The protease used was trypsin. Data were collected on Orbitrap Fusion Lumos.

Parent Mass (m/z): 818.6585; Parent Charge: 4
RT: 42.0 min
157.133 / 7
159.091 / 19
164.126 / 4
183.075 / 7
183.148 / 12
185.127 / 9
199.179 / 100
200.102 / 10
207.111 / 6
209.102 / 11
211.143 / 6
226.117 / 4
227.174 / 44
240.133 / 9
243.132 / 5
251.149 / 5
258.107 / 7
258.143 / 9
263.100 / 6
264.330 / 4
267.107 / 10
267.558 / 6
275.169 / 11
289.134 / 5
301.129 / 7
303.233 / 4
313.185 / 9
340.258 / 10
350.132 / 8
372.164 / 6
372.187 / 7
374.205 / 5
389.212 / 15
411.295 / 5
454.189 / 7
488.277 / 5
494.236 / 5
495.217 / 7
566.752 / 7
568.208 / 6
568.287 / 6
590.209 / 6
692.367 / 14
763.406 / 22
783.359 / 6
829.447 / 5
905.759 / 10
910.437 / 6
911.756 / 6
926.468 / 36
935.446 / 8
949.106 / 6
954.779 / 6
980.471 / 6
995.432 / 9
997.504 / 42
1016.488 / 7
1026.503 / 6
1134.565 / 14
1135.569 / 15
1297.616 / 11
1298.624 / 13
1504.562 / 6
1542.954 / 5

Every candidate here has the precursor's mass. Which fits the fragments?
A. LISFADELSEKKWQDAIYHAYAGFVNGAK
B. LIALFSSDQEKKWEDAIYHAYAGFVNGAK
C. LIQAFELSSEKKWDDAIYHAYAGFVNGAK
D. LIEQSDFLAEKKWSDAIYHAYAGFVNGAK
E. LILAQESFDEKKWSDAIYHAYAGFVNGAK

The answer is E.

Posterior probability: 0.99
Identified fragments: int LA-CO = 157.133; immonium W = 159.091; int LA = 185.127; a2 = 199.179; int AQ = 200.102; int HA = 209.102; b2 = 227.174; int QE = 258.107; y3-NH3 = 258.143; int FD = 263.100; y3 = 275.169; int YH = 301.129; int LAQ = 313.185; b3 = 340.258; int SFD = 350.132; int YHA = 372.164; y4-NH3 = 372.187; y4 = 389.212; b4 = 411.295; y5 = 488.277; y7 = 692.367; y8 = 763.406; y24(3+) = 911.756; y9 = 926.468; y17(2+) = 935.446; y10-NH3 = 980.471; y10 = 997.504; y11 = 1134.565; y11+i = 1135.569; y12 = 1297.616; y12+i = 1298.624